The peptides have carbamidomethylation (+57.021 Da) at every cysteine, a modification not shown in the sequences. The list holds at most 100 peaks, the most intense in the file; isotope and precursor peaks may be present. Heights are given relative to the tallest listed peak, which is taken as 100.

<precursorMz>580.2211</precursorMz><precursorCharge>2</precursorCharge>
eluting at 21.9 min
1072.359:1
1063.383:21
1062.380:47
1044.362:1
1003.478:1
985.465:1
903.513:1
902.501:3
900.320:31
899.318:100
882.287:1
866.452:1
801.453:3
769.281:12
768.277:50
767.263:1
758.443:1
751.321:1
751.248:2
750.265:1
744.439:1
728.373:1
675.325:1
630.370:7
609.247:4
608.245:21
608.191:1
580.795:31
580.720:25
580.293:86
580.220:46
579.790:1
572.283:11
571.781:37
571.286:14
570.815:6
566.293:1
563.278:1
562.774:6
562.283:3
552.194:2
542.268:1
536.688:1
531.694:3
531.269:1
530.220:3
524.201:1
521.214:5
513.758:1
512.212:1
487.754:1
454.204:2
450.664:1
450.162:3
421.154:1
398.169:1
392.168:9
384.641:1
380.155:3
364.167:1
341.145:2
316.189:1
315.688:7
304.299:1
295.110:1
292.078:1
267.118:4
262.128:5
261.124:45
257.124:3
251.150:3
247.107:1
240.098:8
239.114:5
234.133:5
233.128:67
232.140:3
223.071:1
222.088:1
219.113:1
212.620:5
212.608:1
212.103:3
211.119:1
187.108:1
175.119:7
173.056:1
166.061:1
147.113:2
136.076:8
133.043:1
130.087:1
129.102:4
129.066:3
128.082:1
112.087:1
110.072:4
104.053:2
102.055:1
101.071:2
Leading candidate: PYMCSECGR
Reliability: near certain
Error: +1.7 ppm
Intensity explained: 64%
Protein: Zinc finger protein 133 (ZNF133, P52736)
Position in protein: 297-305
Protein's organism: Homo sapiens
Measured neutral mass: 1158.428 Da
Residues the ladder does not order: none
Assignments: 899.318 = y7, 233.128 = a2, 768.277 = b6, 1062.380 = y8, 580.220 = parent²⁺, 261.124 = b2, 900.320 = y7 isotope, 580.720 = parent²⁺ isotope, 608.245 = y5, 1063.383 = y8 isotope, 769.281 = b6 isotope, 392.168 = b3, 136.076 = Imm-Y, 175.119 = y1, 234.133 = a2 isotope, 521.214 = y4, 262.128 = b2 isotope, 267.118 = int YM-CO, 609.247 = y5 isotope, 531.694 = y8²⁺, 450.162 = y7²⁺, 232.140 = y2, 751.248 = y6-NH3, 552.194 = b4, 104.053 = Imm-M, 292.078 = int MC, 133.043 = Imm-C(cam), 750.265 = b6-H2O, 112.087 = Imm-R-NH3, 524.201 = a4, 1044.362 = y8-H2O, 384.641 = y6²⁺, 102.055 = Imm-E, 450.664 = y7²⁺ isotope, 295.110 = int YM, 882.287 = y7-NH3, 364.167 = a3

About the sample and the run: The sample under study is from Homo sapiens. Experimental condition: strain: U2OS; material: cells; method: Q Exactive HF; fraction: F1. Digestion protease: trypsin. Fragmented by HCD.